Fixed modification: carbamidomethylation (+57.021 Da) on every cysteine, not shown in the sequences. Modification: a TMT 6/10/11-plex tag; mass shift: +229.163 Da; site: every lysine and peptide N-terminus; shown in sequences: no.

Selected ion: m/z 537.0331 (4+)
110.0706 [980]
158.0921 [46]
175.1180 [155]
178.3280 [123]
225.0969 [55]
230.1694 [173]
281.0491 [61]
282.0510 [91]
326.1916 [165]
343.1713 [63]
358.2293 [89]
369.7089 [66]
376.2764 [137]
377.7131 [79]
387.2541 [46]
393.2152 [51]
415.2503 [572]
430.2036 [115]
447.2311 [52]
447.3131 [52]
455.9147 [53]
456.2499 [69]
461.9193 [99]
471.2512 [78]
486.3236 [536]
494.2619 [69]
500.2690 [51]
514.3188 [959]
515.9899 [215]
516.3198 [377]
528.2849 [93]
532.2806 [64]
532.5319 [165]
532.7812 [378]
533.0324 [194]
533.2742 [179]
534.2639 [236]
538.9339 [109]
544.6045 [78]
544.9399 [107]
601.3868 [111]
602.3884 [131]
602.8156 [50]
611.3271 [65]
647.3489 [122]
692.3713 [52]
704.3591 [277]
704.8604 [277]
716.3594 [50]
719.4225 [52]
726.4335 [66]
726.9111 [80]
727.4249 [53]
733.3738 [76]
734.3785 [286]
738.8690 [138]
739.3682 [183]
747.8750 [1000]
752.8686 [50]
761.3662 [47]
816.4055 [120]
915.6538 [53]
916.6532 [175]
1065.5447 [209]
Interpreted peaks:
175.1180	y1 +R
447.2311	y4 +SNA
534.2639	y5 +S
647.3489	y6 +L
734.3785	y7 +S
1065.5447	y10 +PPH
533.2742	y10²⁺
611.3271	y11²⁺ +R
704.3591	y13²⁺ +GE
747.8750	y14²⁺ +S
816.4055	y15²⁺ +H
544.6045	y15³⁺
358.2293	b2 +GA
415.2503	b3 +G
514.3188	b4 +V
326.1916	b5²⁺ +H
369.7089	b6²⁺ +S
393.2152	b10³⁺
471.2512	b12³⁺ +PH
158.0921	y1-NH3
343.1713	y3-NH3
430.2036	y4-NH3
602.8156	y11-NH3²⁺
738.8690	y14-H2O²⁺
739.3682	y14-NH3²⁺
532.2806	b9-NH3²⁺
387.2541	a3
486.3236	a4
532.5319	prec-H2O⁴⁺
532.7812	prec-NH3⁴⁺
225.0969	int. HS
110.0706	H immonium
230.1694	whole tag
533.0324	prec-NH3⁴⁺+i
544.9399	y15³⁺+i
704.8604	y13²⁺+i
Best candidate: GAGVHSGERPPHSLSSNAR
Confidence: 0.99
Formula: C86[13C]4H146N31[15N]O29; Source protein: N-alpha-acetyltransferase 30 (NAA30, Q147X3); Position in protein: 129-147; Precursor neutral mass: 2144.103 Da; Order not fixed by the main ion series: G1-A2, G7-E8, P11-H12, S16-A18

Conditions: The sample derives from Homo sapiens. The enzyme used for digestion was trypsin. The instrument was Orbitrap Fusion Lumos, and the fragmentation method was HCD.